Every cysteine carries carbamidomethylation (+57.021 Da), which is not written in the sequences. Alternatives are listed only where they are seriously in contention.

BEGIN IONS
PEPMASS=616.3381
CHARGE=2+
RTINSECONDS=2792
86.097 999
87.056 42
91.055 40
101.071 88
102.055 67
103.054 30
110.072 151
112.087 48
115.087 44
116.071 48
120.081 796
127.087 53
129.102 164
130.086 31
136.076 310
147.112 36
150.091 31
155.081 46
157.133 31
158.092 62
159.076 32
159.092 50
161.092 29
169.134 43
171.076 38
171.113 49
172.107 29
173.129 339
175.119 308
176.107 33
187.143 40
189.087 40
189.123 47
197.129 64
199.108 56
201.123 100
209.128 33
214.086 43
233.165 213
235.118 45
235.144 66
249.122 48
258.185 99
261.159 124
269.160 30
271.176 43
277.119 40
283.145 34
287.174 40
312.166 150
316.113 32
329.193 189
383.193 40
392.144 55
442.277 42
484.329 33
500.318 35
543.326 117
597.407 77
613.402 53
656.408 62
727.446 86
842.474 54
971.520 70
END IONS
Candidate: IFEDAITIPGR, very high, 99%
PTMs: none
Error: +0.7 ppm
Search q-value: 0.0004
Measured neutral mass: 1230.662 Da
Residues the ladder does not order: I1-F2, P9-G10
Ion assignments: 86.097 [imm L/I], 102.055 [imm E], 112.087 [imm R-NH3], 120.081 [imm F], 127.087 [internal-PG-CO], 155.081 [internal-PG], 158.092 [y1-NH3], 175.119 [y1], 233.165 [a2], 249.122 [internal-FE-CO], 261.159 [b2], 277.119 [internal-FE], 312.166 [y3-NH3], 316.113 [internal-EDA], 329.193 [y3], 392.144 [internal-FED], 442.277 [y4], 543.326 [y5], 656.408 [y6], 727.446 [y7], 842.474 [y8], 971.520 [y9]

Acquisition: Digestion: trypsin. Fragmentation = HCD.